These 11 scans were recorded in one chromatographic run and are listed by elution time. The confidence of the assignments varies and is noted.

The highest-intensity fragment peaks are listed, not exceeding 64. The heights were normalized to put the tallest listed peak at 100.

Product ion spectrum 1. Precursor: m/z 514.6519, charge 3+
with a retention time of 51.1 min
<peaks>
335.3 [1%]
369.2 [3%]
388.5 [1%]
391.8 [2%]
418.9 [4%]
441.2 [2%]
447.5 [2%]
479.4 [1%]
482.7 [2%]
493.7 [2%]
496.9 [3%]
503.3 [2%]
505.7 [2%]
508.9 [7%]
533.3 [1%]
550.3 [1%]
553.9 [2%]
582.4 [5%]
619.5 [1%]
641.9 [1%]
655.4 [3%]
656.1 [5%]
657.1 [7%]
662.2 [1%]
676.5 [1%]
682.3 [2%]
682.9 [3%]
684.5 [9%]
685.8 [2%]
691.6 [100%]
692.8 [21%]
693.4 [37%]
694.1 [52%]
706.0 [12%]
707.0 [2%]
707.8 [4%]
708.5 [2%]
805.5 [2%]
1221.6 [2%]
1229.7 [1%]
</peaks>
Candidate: (tmtpro)-K(tmtpro)VGVNGFGR 90%
Mass error: +0.2 ppm; Termini: one end was not made by the enzyme
Peak labels: y7 706.0, b8++ 684.5, p-H2O+++ 508.9, b7++ 656.1, b6++ 582.4, b2++ 418.9, b1++ 369.2, b4++ 496.9, b5++ 553.9, y7 isotope 707.0, y8 805.5, y5 550.3

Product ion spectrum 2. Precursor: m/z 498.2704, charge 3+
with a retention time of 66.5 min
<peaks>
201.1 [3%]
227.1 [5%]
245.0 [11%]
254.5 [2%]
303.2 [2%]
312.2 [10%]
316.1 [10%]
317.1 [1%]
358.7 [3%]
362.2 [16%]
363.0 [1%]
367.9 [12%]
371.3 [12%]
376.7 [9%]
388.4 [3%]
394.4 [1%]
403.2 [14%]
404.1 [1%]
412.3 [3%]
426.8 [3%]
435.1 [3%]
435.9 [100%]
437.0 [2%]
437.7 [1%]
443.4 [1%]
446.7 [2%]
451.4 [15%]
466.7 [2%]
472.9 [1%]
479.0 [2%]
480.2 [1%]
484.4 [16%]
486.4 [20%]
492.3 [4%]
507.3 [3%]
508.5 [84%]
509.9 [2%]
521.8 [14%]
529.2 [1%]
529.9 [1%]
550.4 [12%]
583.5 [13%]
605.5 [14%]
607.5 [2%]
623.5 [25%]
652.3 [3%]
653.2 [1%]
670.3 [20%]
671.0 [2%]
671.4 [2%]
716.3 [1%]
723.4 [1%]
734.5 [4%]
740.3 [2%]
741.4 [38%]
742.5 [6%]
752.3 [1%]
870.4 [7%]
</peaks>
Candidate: (tmtpro)-MFSAEN(deam)GK(tmtpro) 99%
Mass error: +0.3 ppm; Protein match: Transaldolase (Taldo1, Q93092); Protein positions: 330-337
Peak labels: b5++ 435.9, y2 508.5, b4 741.4, y3 623.5, b3 670.3, b6-H2O++ 484.4, b4-H2O++ 362.2, y1 451.4, y3-H2O 605.5, b7++ 521.8, b2 583.5, b4++ 371.3, y4-H2O++ 367.9, y3++ 312.2, y4++ 376.7, b5 870.4, b4 isotope 742.5, y4-H2O 734.5, y5++ 412.3, b3-H2O 652.3, b5-H2O++ 426.8, b3-H2O isotope 653.2

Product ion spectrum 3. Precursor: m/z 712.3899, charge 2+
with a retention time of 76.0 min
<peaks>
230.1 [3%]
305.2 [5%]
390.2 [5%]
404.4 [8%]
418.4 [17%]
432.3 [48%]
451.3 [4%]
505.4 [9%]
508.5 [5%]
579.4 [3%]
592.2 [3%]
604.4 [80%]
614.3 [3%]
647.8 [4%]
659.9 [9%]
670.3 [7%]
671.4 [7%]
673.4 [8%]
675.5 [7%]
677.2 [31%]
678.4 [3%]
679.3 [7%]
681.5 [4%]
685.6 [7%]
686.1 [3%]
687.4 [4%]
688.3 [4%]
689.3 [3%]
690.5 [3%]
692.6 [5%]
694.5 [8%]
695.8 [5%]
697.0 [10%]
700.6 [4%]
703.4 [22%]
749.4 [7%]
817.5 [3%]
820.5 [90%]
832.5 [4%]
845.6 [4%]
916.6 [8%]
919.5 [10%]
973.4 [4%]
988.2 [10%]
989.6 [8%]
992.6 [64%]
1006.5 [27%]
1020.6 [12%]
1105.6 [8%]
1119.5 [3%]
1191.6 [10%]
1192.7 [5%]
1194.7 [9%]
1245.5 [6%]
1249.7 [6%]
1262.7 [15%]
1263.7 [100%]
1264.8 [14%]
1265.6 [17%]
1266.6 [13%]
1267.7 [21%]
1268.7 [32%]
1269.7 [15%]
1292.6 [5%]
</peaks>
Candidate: (tmtpro)-LSSLDGDLSGR 99%
Mass error: +0.9 ppm; Protein match: Creatine kinase B-type (Ckb, Q04447); Protein positions: 162-172; Termini: one end was not made by the enzyme
Peak labels: b5 820.5, y6 604.4, b7 992.6, y4 432.3, y10 1006.5, p-H2O++ 703.4, b1 418.4, y9 919.5, b2 505.4, y10-NH3 989.6, b8 1105.6, b10 1249.7, b9 1192.7, y8 832.5, b4-H2O 687.4

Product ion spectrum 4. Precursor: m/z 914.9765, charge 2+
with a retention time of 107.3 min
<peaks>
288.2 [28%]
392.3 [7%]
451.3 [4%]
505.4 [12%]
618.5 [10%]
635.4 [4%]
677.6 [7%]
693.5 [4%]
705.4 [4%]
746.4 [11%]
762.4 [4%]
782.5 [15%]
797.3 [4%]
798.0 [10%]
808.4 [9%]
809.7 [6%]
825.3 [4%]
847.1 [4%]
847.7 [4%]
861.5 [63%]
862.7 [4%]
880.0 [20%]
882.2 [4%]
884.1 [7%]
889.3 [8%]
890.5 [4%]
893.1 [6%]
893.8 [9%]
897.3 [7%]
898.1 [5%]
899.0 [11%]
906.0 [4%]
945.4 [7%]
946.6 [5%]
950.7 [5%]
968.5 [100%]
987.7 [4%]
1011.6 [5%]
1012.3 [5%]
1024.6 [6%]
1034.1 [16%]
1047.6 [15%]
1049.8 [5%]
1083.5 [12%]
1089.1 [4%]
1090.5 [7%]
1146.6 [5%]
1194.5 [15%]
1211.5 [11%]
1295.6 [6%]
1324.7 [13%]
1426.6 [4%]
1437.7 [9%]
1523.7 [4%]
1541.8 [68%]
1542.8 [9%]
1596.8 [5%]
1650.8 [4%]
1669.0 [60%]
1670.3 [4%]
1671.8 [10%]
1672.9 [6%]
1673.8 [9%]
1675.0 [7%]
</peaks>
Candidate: (tmtpro)-SLLQDGEFTMDLR 99%
Mass error: +1.3 ppm; Protein match: Profilin-1 (Pfn1, P62962); Protein positions: 77-89; Termini: one end was not made by the enzyme
Peak labels: y8 968.5, b11 1541.8, b5 861.5, y2 288.2, b7 1047.6, y10-NH3 1194.5, y6 782.5, y11 1324.7, y9 1083.5, b2 505.4, y10 1211.5, b4 746.4, b3 618.5, y12 1437.7, b11 isotope 1542.8, b1 392.3, b9 1295.6, b11-H2O 1523.7, p-H2O++ 906.0, b10 1426.6, y5 635.4, a6 890.5, b5 isotope 862.7

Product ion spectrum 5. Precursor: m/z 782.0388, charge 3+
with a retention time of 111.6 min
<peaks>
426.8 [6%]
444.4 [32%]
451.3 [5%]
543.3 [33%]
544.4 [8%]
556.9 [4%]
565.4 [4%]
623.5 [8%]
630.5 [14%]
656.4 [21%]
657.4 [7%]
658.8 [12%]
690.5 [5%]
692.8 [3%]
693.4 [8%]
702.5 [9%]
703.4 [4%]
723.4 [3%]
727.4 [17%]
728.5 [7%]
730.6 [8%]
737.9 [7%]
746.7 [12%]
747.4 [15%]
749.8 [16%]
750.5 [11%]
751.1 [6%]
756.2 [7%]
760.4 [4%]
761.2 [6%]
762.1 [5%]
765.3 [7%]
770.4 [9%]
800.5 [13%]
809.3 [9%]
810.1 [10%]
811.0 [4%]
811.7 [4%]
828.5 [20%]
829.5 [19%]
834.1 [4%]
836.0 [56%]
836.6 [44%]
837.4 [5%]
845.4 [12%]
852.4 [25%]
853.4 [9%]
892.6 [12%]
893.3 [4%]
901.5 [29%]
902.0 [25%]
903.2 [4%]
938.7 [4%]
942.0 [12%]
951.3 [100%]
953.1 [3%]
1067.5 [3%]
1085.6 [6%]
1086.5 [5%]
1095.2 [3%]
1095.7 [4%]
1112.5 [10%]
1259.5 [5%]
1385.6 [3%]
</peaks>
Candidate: (tmtpro)-GC(cam)SNEPYFGSLTALVC(cam)QH 99%
Mass error: -0.1 ppm; Protein match: Tensin-3 (Tns3, Q5SSZ5); Protein positions: 1245-1262; Termini: one end was not made by the enzyme
Peak labels: b15++ 951.3, b13-H2O++ 836.0, y4 or y10++ 543.3, y3 444.4, b14++ 901.5, b5 852.4, y5 656.4, y7 828.5, y6 727.4, b11-H2O++ 749.8, b8++ 630.5, b12-H2O++ 800.5, y13++ 746.7, b13++ 845.4, b14-H2O++ 892.6, b15-H2O++ 942.0, b9++ 658.8, b7 1112.5, b12++ 809.3, b5 isotope 853.4, b10++ 702.5, b10-H2O++ 693.4, y6 isotope 728.5, y5 isotope 657.4, y10 1085.6, b8 1259.5, y14++ 811.7, b17++ 1095.2, b10-H2O 1385.6, b4 723.4

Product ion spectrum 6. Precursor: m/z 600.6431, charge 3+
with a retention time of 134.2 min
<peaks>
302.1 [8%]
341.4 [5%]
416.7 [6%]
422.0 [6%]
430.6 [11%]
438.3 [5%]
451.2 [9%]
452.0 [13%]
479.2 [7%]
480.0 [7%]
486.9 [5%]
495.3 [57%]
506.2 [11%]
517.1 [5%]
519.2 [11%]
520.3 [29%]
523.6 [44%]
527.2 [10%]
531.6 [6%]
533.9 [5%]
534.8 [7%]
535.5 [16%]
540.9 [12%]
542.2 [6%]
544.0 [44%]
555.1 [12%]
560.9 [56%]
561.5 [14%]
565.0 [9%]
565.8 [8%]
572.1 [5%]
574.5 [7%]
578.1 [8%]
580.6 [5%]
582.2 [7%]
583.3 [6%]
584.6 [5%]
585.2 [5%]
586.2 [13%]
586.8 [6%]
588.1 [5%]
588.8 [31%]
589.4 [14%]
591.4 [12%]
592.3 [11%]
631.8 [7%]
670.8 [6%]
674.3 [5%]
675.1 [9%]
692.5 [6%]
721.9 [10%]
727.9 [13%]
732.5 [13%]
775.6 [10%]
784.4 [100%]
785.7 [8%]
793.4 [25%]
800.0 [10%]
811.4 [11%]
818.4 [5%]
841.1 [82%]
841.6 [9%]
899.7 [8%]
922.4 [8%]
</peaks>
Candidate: (tmtpro)-AGSPDQEGFFNLLT 60%
Peak labels: b12++ 784.4, b13++ 841.1, b7++ 495.3, b8++ 523.6, b3 520.3, y5-H2O or a4 589.4, b5 732.5, b11++ 727.9, y7 811.4, b12-H2O++ 775.6, b10++ 670.8

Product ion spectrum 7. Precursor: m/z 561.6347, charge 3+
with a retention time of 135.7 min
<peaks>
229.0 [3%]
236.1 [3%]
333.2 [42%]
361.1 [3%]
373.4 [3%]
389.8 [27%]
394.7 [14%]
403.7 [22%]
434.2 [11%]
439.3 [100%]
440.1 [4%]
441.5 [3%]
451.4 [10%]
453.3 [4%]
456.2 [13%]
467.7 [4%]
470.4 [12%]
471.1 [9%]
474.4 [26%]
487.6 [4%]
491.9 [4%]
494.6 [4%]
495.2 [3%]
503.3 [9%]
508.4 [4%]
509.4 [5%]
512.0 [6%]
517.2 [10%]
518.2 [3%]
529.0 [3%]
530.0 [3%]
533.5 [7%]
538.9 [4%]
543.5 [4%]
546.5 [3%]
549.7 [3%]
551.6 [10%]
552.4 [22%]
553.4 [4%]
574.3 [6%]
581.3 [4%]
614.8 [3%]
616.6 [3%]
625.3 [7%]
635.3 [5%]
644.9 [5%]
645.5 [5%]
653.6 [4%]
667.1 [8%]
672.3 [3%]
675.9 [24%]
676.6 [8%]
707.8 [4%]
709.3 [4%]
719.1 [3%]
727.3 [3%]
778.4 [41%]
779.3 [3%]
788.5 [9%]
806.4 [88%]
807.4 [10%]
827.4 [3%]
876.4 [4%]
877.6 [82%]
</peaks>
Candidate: (tmtpro)-GVLFGVPGAFTPGC(cam) 99%
Mass error: +0.0 ppm; Protein match: Peroxiredoxin-5, mitochondrial (Prdx5, P99029); Protein positions: 83-96; Termini: one end was not made by the enzyme
Peak labels: b6++ 439.3, y8 806.4, b6 877.6, y3 333.2, b5 778.4, b5++ 389.8, b11++ 675.9, y4 434.2, y8 isotope 807.4, b3 574.3, y7 709.3, y5 581.3, y2 236.1, b5 isotope 779.3

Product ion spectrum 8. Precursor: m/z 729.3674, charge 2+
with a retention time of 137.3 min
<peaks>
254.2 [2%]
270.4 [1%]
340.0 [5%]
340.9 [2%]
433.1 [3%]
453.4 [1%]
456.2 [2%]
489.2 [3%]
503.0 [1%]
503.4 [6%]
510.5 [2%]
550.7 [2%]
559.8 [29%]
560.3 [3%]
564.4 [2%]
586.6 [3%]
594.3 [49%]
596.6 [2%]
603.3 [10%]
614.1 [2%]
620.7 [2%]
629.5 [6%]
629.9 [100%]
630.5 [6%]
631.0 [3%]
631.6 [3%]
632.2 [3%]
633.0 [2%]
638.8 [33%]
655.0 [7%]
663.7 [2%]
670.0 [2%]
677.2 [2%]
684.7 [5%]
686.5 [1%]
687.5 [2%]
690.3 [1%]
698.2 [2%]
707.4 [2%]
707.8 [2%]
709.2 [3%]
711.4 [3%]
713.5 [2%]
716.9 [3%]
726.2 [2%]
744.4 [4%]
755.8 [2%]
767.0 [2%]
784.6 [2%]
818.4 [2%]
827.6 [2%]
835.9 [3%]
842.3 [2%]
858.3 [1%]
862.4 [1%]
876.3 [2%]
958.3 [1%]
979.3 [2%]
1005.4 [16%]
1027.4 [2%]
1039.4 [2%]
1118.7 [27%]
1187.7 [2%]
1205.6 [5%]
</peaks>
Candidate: (tmtpro)-QYFDFLSAY 90%
Mass error: +0.2 ppm; Protein match: Ornithine aminotransferase, mitochondrial (Oat, P29758); Protein positions: 77-85; Termini: one end was not made by the enzyme
Peak labels: b6 1118.7, b5 1005.4, y3 340.0, b7 1205.6, b1 433.1, b3-NH3 726.2

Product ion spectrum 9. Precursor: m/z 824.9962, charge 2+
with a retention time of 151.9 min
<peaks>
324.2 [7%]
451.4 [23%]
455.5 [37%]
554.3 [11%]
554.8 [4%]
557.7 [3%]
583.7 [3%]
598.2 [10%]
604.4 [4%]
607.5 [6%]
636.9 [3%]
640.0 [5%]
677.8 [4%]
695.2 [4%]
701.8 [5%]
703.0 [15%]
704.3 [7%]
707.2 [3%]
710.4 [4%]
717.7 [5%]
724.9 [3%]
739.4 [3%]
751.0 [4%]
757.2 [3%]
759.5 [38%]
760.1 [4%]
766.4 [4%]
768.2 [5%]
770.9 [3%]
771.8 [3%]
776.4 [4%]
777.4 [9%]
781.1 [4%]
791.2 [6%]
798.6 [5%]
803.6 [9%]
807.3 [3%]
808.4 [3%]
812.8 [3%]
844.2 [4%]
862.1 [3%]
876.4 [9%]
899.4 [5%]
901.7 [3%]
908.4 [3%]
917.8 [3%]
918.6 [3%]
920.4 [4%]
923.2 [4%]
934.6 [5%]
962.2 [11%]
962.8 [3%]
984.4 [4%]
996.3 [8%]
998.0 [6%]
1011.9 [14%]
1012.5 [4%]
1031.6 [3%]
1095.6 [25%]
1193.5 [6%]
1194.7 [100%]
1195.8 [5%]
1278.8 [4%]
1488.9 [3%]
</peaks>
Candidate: (tmtpro)-AYLDQTVVPILL 50%
Peak labels: b8 1194.7, y4 455.5, b7 1095.6, y5 554.3, b6 996.3, b8 isotope 1195.8, a4 739.4

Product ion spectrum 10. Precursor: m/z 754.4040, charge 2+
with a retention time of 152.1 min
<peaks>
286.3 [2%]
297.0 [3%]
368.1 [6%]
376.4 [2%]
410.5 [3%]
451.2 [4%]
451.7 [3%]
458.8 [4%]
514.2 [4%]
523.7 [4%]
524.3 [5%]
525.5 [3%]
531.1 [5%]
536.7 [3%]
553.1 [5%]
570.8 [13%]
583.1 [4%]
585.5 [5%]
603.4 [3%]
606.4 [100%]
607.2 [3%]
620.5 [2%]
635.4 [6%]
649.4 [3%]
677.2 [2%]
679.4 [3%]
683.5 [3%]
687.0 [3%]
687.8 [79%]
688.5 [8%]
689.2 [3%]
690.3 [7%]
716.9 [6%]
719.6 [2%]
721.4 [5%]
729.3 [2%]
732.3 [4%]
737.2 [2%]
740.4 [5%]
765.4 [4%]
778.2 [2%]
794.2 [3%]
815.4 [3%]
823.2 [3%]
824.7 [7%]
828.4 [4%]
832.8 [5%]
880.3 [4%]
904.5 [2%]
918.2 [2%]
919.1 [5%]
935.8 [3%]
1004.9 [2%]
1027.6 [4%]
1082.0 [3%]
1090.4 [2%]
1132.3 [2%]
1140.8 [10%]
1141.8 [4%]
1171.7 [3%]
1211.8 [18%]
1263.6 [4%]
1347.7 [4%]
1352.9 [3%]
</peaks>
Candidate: (tmtpro)-ITFVDFIAYD 45%; or (tmtpro)-ITFVDFLAYD 45%
Leucine and isoleucine cannot be told apart here.
Peak labels (first sequence): b8 1211.8, b7 1140.8, y3 368.1, b4 765.4, b7 isotope 1141.8, b6 1027.6, y9 1090.4

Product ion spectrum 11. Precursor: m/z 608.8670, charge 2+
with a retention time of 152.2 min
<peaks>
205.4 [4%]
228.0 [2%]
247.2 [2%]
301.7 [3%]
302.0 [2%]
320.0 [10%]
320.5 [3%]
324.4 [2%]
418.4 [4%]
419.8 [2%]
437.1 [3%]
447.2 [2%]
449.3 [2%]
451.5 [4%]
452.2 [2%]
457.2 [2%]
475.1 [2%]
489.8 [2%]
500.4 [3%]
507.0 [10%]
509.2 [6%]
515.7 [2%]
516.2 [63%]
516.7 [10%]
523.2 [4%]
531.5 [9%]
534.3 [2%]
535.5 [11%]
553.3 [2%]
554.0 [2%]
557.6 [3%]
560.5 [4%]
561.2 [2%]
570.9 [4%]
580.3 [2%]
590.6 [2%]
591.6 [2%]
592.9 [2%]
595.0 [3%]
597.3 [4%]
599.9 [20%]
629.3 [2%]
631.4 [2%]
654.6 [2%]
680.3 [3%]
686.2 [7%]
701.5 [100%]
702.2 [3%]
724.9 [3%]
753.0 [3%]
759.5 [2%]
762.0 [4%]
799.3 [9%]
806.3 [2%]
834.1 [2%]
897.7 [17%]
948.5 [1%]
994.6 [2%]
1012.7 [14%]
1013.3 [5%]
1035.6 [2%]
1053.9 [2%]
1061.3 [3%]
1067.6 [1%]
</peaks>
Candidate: (tmtpro)-LLGLPVDW 99%
Mass error: +0.5 ppm; Termini: one end was not made by the enzyme
Peak labels: b4 701.5, y4 516.2, p-H2O++ 599.9, b6 897.7, b7 1012.7, y2 320.0, y7 799.3, b2 531.5, a3 560.5, b1 418.4, y5 629.3

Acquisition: The sample originates from Mus musculus. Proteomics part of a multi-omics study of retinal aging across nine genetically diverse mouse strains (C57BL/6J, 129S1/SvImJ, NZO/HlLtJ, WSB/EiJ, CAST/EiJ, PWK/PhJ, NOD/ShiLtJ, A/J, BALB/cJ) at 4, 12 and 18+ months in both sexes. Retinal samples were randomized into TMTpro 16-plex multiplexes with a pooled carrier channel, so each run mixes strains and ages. Recorded for this sample: material: retina; mixed conditions: nine mouse strains at 4, 12 and 18 months, both sexes, plus pooled carrier channel. Protease used: trypsin. Fragment spectra were generated by CID and measured on Orbitrap Eclipse. Fragment m/z values are accurate only to about 0.5.